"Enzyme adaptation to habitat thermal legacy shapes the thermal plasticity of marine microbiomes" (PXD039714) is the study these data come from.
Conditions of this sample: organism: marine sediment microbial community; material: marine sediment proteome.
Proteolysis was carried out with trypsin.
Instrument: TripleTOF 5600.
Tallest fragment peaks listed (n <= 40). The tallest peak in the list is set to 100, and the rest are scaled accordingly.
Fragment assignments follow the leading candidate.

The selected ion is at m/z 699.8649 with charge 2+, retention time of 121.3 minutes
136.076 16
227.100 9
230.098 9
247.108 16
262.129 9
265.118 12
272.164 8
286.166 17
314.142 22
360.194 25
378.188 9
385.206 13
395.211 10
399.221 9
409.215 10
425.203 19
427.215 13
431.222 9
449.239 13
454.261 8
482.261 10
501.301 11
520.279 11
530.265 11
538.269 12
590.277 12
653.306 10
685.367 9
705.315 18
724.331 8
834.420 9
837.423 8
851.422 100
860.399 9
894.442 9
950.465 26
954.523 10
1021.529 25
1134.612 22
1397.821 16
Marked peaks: y3 +YDK (425.203), y7 (851.422), y8 +V (950.465), y9 +A (1021.529), y10 +L (1134.612), b2 +YT (265.118), b4 +LA (449.239), y4-H2O (520.279), b2-H2O (247.108), b3-H2O (360.194), b4-H2O (431.222), Y immonium (136.076)
Proposed sequence: YTLAVPESLYDK
Estimated confidence: 90%
Other candidates: none
Molecular formula: C65H99N13O21 | Monoisotopic mass: 1397.7078 Da | Error: +5.3 ppm | Measured neutral mass: 1397.715 Da | Residues the ladder does not order: Y1-T2, P6-L9, Y10-K12